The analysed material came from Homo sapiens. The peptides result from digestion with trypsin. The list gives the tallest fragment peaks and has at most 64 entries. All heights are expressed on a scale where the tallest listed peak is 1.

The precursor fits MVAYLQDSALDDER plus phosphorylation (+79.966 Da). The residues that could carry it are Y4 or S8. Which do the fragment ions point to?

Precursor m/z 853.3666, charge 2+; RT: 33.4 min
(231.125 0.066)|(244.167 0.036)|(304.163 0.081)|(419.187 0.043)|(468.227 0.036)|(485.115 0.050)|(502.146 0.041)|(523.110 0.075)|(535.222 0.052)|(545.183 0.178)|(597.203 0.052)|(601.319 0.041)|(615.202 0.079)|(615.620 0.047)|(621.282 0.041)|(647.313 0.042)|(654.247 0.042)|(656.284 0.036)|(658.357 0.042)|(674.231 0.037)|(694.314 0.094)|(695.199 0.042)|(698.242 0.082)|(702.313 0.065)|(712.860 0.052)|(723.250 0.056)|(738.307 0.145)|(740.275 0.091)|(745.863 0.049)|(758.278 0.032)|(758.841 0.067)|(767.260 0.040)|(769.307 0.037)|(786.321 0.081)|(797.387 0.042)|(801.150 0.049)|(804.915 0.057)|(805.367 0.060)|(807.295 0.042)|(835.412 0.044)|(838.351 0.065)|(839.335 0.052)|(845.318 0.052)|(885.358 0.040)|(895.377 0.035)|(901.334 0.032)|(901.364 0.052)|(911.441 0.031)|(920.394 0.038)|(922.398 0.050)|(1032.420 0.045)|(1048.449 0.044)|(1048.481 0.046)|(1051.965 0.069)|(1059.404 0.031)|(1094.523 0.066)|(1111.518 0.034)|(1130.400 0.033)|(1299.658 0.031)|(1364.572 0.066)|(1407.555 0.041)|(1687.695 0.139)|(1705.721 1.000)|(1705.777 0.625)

Y4, not S8, is consistent with b4 at 545.183, b6 at 786.321 and y7 at 805.367. It sits on Y4: MVAY[Phospho]LQDSALDDER.

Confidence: 99%
Peak annotations: y2 = 304.163 | y3 = 419.187 | b4 = 545.183 | y12 2+ = 738.307 | b6-NH3 = 769.307 | b6 = 786.321 | y7 = 805.367 | b7 = 901.364 | y8 = 920.394 | y9 = 1048.449 | b9 = 1059.404 | precursor = 1705.721